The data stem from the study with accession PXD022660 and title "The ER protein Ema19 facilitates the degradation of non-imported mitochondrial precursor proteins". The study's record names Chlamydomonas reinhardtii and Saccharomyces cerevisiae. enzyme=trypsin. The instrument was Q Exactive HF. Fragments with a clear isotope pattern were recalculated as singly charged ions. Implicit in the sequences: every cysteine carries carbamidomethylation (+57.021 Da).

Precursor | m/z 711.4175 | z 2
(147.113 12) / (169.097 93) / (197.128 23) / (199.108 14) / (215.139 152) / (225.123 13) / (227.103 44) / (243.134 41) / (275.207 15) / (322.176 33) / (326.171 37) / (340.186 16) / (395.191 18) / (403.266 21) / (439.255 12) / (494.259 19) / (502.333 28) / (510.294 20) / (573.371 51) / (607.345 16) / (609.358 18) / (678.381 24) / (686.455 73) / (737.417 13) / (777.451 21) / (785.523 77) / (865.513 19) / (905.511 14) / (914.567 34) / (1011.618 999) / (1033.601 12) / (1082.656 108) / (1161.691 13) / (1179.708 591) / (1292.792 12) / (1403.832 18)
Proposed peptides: {"EIPAPEVLAVQKK": "90%"}
Mods: none
Precursor mass error: -6.0 ppm
Bond coverage: 12 of 12
Source protein: Pyruvate kinase 1 (CDC19, P00549)
Organism: Saccharomyces cerevisiae
Measured neutral mass: 1420.820 Da
Residues the ladder does not order: none
Ions assigned:
(147.113 12) "y1" / (169.097 93) "internal PA" / (197.128 23) "?" / (199.108 14) "internal PE-CO" / (215.139 152) "a2" / (225.123 13) "b2-H2O" / (227.103 44) "internal PE" / (243.134 41) "b2" / (275.207 15) "y2" / (322.176 33) "b3-H2O" / (326.171 37) "internal PEV" / (340.186 16) "b3" / (395.191 18) "internal PAPE" / (403.266 21) "y3" / (439.255 12) "internal PEVL" / (494.259 19) "internal PAPEV" / (502.333 28) "y4" / (510.294 20) "internal PEVLA" / (573.371 51) "y5" / (607.345 16) "internal PAPEVL" / (609.358 18) "internal PEVLAV" / (678.381 24) "?" / (686.455 73) "y6" / (737.417 13) "?" / (777.451 21) "?" / (785.523 77) "y7" / (865.513 19) "?" / (905.511 14) "?" / (914.567 34) "y8" / (1011.618 999) "y9" / (1033.601 12) "?" / (1082.656 108) "y10" / (1161.691 13) "y11-H2O" / (1179.708 591) "y11" / (1292.792 12) "y12" / (1403.832 18) "?"